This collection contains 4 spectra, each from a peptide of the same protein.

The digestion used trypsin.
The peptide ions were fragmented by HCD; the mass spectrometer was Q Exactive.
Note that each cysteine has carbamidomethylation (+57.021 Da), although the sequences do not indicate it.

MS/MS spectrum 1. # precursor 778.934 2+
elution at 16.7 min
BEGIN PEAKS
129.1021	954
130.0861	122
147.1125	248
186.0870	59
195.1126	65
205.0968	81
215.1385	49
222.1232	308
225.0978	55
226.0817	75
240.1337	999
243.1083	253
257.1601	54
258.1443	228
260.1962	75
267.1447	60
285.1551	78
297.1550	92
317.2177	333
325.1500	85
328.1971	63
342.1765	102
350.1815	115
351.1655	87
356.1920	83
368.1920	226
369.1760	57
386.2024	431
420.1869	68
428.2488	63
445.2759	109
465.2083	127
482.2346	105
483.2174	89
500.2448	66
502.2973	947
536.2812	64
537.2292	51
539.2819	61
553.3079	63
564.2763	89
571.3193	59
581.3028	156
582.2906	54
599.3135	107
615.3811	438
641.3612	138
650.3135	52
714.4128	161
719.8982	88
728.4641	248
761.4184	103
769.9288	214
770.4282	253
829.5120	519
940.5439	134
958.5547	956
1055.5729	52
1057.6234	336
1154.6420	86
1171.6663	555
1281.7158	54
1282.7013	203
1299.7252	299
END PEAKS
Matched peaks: [(129.1021, "y1-H2O+"), (130.0861, "y1-NH3+"), (147.1125, "y1+"), (186.0870, "int. GQ"), (215.1385, "int. TL"), (240.1337, "b2-H2O+"), (243.1083, "int. QN"), (257.1601, "int. KQ"), (258.1443, "b2+"), (260.1962, "y2+"), (317.2177, "y3+"), (342.1765, "int. QNV"), (356.1920, "int. IGQG"), (368.1920, "b3-H2O+"), (369.1760, "b3-NH3+"), (386.2024, "b3+"), (428.2488, "y4-NH3+"), (445.2759, "y4+"), (482.2346, "b4-H2O+"), (483.2174, "b4-NH3+"), (500.2448, "b4+"), (502.2973, "y5+"), (571.3193, "a5+"), (581.3028, "b5-H2O+"), (582.2906, "b5-NH3+"), (599.3135, "b5+"), (615.3811, "y6+"), (641.3612, "y12-H2O++"), (714.4128, "y13++"), (728.4641, "y7+"), (769.9288, "p-H2O++"), (770.4282, "p-NH3++"), (829.5120, "y8+"), (940.5439, "y9-H2O+"), (958.5547, "y9+"), (1055.5729, "b9+"), (1057.6234, "y10+"), (1154.6420, "y11-NH3+"), (1171.6663, "y11+"), (1281.7158, "y12-H2O+"), (1282.7013, "y12-NH3+"), (1299.7252, "y12+")]
Assignment: EKQNVETLIGQGIK
Confidence in the match: high, 99%

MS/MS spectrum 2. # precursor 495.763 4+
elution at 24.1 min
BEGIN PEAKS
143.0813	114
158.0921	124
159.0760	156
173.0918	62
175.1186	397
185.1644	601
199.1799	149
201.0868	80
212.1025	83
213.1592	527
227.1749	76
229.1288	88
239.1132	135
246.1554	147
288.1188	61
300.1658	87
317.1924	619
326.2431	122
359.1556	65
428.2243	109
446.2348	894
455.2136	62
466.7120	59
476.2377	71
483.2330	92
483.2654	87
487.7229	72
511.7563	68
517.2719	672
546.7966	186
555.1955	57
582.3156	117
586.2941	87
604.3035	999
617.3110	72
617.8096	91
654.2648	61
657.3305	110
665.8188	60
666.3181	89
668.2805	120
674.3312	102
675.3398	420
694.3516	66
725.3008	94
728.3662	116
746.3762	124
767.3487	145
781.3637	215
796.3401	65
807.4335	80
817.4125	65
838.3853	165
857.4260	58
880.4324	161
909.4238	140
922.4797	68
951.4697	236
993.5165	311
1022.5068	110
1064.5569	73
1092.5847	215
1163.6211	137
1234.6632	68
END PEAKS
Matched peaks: [(143.0813, "int. AA"), (158.0921, "y1-NH3+"), (159.0760, "int. AS"), (173.0918, "int. AE-CO"), (175.1186, "y1+"), (185.1644, "a2+"), (199.1799, "int. LI-CO"), (201.0868, "int. AE"), (213.1592, "b2+"), (227.1749, "int. LI"), (229.1288, "y2-NH3+"), (246.1554, "y2+"), (288.1188, "int. SAE"), (300.1658, "y3-NH3+"), (317.1924, "y3+"), (326.2431, "b3+"), (359.1556, "int. ASAE"), (428.2243, "y4-H2O+"), (446.2348, "y4+"), (517.2719, "y5+"), (546.7966, "b10++"), (582.3156, "b11++"), (586.2941, "y6-H2O+"), (604.3035, "y6+"), (657.3305, "y7-H2O+"), (675.3398, "y7+"), (728.3662, "y8-H2O+"), (746.3762, "y8+"), (817.4125, "y9+"), (922.4797, "b8+"), (993.5165, "b9+"), (1092.5847, "b10+"), (1163.6211, "b11+"), (1234.6632, "b12+")]
Assignment: VLILCAHDAVAAAASAEAAR
Confidence in the match: high, 99%

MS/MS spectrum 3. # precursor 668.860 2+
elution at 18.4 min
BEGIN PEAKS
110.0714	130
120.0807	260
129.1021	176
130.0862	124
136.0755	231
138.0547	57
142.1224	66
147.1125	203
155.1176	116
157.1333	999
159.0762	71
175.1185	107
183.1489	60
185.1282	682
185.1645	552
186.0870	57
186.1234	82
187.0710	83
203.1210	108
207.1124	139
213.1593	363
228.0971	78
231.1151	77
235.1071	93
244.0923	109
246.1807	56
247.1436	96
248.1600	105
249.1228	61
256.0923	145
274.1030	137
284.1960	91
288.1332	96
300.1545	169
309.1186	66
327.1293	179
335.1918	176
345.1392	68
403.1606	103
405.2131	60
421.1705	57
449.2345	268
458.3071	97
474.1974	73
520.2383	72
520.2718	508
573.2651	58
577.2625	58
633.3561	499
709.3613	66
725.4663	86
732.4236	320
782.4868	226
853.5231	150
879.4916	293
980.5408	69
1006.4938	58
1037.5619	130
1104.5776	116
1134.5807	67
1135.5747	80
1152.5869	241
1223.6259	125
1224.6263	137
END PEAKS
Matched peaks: [(120.0807, "immonium F"), (129.1021, "y1-H2O+"), (130.0862, "y1-NH3+"), (147.1125, "y1+"), (157.1333, "a2+"), (159.0762, "int. GT"), (185.1282, "b2+"), (185.1645, "int. VI-CO"), (186.0870, "int. AN"), (187.0710, "int. AD"), (213.1593, "int. VI"), (244.0923, "int. ADG"), (247.1436, "int. FV"), (248.1600, "y2+"), (249.1228, "int. TF"), (256.0923, "int. DGT-H2O"), (274.1030, "int. DGT"), (284.1960, "int. VIA"), (300.1545, "b3+"), (335.1918, "y3+"), (345.1392, "int. ADGT"), (405.2131, "int. GTFV"), (421.1705, "int. DGTF"), (449.2345, "y4+"), (520.2718, "y5+"), (633.3561, "y6+"), (732.4236, "y7+"), (879.4916, "y8+"), (980.5408, "y9+"), (1037.5619, "y10+"), (1134.5807, "y11-H2O+"), (1135.5747, "y11-H2O+ isotope"), (1152.5869, "y11+"), (1223.6259, "y12+"), (1224.6263, "y12+ isotope")]
Assignment: IADGTFVIANSTK
Confidence in the match: high, 99%

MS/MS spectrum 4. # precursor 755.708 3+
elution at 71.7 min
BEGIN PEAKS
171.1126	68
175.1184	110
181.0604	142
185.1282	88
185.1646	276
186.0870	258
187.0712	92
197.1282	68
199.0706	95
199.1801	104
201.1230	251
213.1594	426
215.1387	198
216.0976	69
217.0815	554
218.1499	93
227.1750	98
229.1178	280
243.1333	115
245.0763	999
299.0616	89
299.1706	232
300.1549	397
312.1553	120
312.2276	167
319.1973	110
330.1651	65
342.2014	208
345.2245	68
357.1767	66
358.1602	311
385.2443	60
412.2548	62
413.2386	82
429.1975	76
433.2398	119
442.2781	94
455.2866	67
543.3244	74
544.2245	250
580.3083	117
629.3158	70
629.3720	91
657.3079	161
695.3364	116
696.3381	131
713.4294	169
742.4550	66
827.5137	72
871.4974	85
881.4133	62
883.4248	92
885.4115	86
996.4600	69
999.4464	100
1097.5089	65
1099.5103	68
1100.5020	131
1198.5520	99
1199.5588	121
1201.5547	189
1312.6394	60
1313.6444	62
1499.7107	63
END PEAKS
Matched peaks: [(201.1230, "y2-NH3+"), (217.0815, "a2+"), (218.1499, "y2+"), (245.0763, "b2+"), (299.1706, "int. IGQ"), (300.1549, "int. IAD"), (319.1973, "y3+"), (330.1651, "a3+"), (342.2014, "int. DII"), (358.1602, "b3+"), (412.2548, "int. IIGQ"), (413.2386, "int. IADI"), (429.1975, "b4+"), (433.2398, "y4+"), (544.2245, "b5+"), (580.3083, "y5+"), (629.3158, "a6+"), (657.3079, "b6+"), (695.3364, "y6+"), (881.4133, "y7+")]
Assignment: DEIADIIGQITTNWDFNTAK
Confidence in the match: high, 99%

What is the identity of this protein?
Periplasmic sugar-binding protein (rbsB, B5Y8T2, Coprothermobacter proteolyticus).

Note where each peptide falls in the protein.
EKQNVETLIGQGIK (77-90), VLILCAHDAVAAAASAEAAR (91-110), IADGTFVIANSTK (186-198), DEIADIIGQITTNWDFNTAK (211-230).

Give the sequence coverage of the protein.
Of 370 residues, they cover 67 (18%).